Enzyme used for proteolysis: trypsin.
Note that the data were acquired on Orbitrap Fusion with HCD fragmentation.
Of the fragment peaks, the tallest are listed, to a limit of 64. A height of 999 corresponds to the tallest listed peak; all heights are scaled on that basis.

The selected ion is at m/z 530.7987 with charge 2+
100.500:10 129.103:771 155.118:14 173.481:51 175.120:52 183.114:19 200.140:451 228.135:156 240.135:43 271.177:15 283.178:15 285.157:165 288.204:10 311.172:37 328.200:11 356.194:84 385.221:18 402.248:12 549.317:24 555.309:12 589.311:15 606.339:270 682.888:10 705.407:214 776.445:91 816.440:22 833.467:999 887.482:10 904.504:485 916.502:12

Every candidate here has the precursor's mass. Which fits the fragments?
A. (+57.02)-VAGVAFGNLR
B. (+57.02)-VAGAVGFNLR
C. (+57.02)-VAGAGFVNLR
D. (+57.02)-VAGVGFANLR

B. In terms of matched b and y ions, the counts are 9 for A, 12 for B, 10 for C and 8 for D.

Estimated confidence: strong, 85%
Assignments: 175.120 is y1+; 288.204 is y2+; 402.248 is y3+; 549.317 is y4+; 606.339 is y5+; 705.407 is y6+; 776.445 is y7+; 833.467 is y8+; 904.504 is y9+; 228.135 is b2+; 285.157 is b3+; 356.194 is b4+; 271.177 is y2-NH3+; 385.221 is y3-NH3+; 589.311 is y5-NH3+; 816.440 is y8-NH3+; 887.482 is y9-NH3+; 129.103 is a1+; 200.140 is a2+; 328.200 is a4+